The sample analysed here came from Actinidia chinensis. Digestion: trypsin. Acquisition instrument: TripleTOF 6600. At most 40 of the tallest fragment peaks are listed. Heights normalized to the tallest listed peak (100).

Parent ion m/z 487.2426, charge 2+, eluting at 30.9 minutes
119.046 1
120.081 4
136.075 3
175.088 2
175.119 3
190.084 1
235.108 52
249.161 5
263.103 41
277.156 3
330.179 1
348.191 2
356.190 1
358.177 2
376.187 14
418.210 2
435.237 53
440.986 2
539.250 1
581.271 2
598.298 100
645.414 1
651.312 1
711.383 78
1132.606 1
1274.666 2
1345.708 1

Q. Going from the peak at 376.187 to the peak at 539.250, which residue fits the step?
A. The two peaks differ by 163.063; this matches tyrosine (Y), residue mass 163.063.

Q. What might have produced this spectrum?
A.
1. DFIYPYR (very strong)

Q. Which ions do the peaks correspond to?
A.
y4: 598.298
y5: 711.383
y3: 435.237
a2: 235.108
b2: 263.103
b3: 376.187
int(IY-CO): 249.161
Imm-F: 120.081
y1: 175.119
int(IY): 277.156
Imm-Y: 136.075
y3-NH3: 418.210
a3: 348.191
b3-H2O: 358.177
y4-NH3: 581.271
b4: 539.250

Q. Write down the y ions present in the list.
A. y1, y3, y4 and y5.

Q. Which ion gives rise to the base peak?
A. The peak at m/z 598.298 comes from y4, that is, the last 4 residues (YPYR), charge 1+.

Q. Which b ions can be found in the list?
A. b2, b3 and b4.